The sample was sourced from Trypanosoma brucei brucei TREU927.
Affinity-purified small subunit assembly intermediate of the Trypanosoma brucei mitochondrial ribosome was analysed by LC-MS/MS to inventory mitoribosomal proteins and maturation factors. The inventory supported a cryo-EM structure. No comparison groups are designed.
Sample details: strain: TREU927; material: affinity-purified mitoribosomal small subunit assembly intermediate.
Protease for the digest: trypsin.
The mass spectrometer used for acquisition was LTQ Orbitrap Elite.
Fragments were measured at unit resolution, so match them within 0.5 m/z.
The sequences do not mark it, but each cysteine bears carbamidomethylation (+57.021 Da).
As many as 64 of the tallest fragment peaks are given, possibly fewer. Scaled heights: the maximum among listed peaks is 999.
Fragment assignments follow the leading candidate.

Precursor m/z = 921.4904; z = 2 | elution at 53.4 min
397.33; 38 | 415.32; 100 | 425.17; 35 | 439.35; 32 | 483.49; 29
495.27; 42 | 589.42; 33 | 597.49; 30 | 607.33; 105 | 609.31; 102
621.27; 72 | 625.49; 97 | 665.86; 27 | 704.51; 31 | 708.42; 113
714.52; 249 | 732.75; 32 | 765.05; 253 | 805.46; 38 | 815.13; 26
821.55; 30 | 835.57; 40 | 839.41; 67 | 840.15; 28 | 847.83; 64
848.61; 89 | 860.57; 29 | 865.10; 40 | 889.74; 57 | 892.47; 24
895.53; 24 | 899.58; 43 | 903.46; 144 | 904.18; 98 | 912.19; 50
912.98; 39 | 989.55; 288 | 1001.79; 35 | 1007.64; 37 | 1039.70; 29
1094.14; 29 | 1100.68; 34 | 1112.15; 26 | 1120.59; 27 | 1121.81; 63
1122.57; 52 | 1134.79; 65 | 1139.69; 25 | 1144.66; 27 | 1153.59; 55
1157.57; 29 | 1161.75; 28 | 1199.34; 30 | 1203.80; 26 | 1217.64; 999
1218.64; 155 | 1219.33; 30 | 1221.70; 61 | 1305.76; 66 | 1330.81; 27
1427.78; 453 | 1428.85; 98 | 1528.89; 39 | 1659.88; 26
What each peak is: 397.33 b(4)-H2O | 415.32 b(4) | 597.49 a(6) | 607.33 b(6)-H2O | 609.31 y(11)^2 | 621.27 y(5) | 625.49 b(6) | 665.86 y(12)^2 | 704.51 b(7)-H2O | 708.42 y(6) | 714.52 y(13)^2 | 765.05 y(14)^2 | 821.55 y(7) | 835.57 b(8)-H2O | 865.10 y(16)^2 | 892.47 y(8) | 989.55 y(9) | 1120.59 y(10) | 1134.79 b(11) | 1203.80 b(12)-H2O | 1217.64 y(11) | 1218.64 y(11) isotope | 1221.70 b(12) | 1330.81 y(12) | 1427.78 y(13) | 1428.85 y(13) isotope | 1528.89 y(14)
Ranked matches:
#1 LTVTPIPMPALSPTM[+15.9949]EK 0.99
Backbone bonds with an ion: 11 of 16; Measured neutral mass: 1840.966 Da